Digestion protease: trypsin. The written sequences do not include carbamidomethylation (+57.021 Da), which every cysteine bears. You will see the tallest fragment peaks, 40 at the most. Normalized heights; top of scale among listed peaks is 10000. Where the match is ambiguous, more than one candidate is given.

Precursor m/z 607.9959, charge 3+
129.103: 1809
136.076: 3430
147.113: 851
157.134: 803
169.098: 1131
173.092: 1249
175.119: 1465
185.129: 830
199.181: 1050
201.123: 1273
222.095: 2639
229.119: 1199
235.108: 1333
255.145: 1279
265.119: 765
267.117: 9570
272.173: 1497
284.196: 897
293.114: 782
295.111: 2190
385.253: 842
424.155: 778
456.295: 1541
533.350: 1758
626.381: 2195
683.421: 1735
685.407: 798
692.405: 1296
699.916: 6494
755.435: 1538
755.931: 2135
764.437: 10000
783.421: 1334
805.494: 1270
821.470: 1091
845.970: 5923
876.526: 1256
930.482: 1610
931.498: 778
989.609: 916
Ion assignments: y1 = 175.119; y2 = 272.173; y3 = 385.253; y4 = 456.295; y6 = 683.421; y9^2 = 533.350; y11^2 = 626.381; y12^2 = 699.916; y13^2 = 764.437; y14^2 = 845.970; b2 = 295.111; b3 = 424.155; y2-NH3 = 255.145; y13-H2O^2 = 755.435; y13-NH3^2 = 755.931; a2 = 267.117; internal LA-CO = 157.134; internal LA = 185.129; internal YE-CO = 265.119; internal YE = 293.114; imm(Y) = 136.076
Leading candidate: MYEFADRLINLALPR
Conf.: 99%
Chemical formula: C83H132N22O22S
Precursor error: +2.8 ppm
Matched intensity: 71%
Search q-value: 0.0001
Observed mass: 1820.966 Da
Residues the ladder does not order: A5-D6, R7-I9, N10-L11